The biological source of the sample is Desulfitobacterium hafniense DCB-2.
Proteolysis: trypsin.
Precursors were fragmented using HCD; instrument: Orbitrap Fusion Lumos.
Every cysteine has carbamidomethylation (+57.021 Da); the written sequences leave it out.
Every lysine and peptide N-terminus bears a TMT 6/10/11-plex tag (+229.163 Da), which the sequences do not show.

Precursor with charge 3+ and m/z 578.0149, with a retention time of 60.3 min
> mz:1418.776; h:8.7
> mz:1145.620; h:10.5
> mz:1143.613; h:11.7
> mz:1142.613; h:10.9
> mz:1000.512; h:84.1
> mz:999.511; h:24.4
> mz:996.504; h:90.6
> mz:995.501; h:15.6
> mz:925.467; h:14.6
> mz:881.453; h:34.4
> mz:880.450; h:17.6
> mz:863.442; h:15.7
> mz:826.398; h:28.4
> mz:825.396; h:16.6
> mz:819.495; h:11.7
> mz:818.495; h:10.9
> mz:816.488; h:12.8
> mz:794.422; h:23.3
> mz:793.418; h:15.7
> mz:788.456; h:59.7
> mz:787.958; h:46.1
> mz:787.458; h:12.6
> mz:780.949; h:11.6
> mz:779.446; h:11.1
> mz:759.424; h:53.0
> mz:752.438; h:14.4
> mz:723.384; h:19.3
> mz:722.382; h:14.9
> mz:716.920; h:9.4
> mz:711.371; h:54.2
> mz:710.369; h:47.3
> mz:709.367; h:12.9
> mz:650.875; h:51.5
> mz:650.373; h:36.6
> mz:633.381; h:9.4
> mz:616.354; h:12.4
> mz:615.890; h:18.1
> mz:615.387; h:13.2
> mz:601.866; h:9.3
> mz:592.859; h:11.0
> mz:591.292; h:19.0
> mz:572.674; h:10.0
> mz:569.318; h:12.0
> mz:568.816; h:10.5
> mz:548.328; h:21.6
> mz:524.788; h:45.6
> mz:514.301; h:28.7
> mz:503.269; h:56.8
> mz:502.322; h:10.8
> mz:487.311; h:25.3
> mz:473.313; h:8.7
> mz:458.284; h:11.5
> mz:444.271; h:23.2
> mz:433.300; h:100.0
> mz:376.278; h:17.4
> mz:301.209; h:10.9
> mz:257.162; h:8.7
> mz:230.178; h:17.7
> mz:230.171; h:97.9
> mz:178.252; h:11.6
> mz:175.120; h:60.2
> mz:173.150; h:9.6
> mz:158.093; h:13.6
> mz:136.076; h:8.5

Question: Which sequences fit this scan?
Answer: ASDIKPNN[Deamidated]GK
Probability correct: 0.99

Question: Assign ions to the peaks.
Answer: 230.171 is tag ion; 301.209 is b1; 376.278 is y1; 433.300 is y2; 487.311 is b5^2; 503.269 is b3; 548.328 is y3; 592.859 is b7^2; 615.387 is y7^2; 615.890 is y7^2 M+1; 616.354 is b4; 650.373 is b8^2; 650.875 is b8^2 M+1; 759.424 is y5

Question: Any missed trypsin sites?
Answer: Zero.

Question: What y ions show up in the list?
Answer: y1, y2, y3, y5 and y7.

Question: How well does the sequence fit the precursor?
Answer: Referenced to the computed m/z of 578.0118, the error is +5.4 ppm.